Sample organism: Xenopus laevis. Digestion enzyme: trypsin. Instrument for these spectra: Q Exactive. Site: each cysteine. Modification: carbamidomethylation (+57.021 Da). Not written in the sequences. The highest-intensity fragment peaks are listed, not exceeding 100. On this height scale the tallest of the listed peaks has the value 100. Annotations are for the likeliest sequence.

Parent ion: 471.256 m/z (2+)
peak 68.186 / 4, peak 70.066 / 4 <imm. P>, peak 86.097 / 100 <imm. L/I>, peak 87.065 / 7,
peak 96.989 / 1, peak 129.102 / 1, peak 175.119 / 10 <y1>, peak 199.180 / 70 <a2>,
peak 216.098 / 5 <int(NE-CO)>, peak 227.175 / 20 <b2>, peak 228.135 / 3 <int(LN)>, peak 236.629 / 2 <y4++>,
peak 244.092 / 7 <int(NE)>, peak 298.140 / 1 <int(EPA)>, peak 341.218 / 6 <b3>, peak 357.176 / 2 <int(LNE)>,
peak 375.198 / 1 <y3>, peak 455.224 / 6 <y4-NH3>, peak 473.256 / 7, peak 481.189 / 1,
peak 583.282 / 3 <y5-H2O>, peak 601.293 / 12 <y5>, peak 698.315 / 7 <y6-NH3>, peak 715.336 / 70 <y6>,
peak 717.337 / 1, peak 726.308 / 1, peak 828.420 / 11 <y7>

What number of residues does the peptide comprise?
Residues: 8.

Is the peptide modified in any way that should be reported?
The answer is no.

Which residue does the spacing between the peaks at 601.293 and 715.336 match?
Between the peaks lies a gap of 114.043, matching asparagine (N), for which the residue mass is 114.043.

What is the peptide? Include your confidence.
LLNEPAER
P(correct): 0.99
Alternatives: none in contention

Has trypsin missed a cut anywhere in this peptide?
The peptide contains none.

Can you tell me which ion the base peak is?
That's imm. L/I at m/z 86.097, in other words the immonium ion of leucine or isoleucine.

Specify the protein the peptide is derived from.
Vitellogenin B1 (vtg b1, Q7SZF6), residues 756 to 763 (other genes whose proteins hold it: 3).